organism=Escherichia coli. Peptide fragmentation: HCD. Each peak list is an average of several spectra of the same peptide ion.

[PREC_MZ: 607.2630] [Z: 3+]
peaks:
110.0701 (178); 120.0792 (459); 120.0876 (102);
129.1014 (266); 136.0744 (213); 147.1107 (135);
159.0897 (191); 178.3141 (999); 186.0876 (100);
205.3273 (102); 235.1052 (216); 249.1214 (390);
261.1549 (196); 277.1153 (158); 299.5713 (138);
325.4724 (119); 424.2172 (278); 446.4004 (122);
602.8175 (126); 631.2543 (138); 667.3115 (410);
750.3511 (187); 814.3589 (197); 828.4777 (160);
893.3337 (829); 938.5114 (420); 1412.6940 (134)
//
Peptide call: DFSHYQDIM(ox)GWYNK (good)
Modifications: oxidation on M9; Share of listed intensity explained: 54%; Bonds covered: 6 of 13; From protein: Glucans biosynthesis protein D (mdoD, P40120); Order taken from the database: D1-D7, G10-W11
Identified fragments: 893.3337: b7; 120.0792: Imm-F; 667.3115: y5; 424.2172: y3; 129.1014: y1-H2O; 235.1052: a2; 136.0744: Imm-Y; 814.3589: y6; 261.1549: y2; 159.0897: Imm-W; 750.3511: y6-CH4SO; 110.0701: Imm-H; 147.1107: y1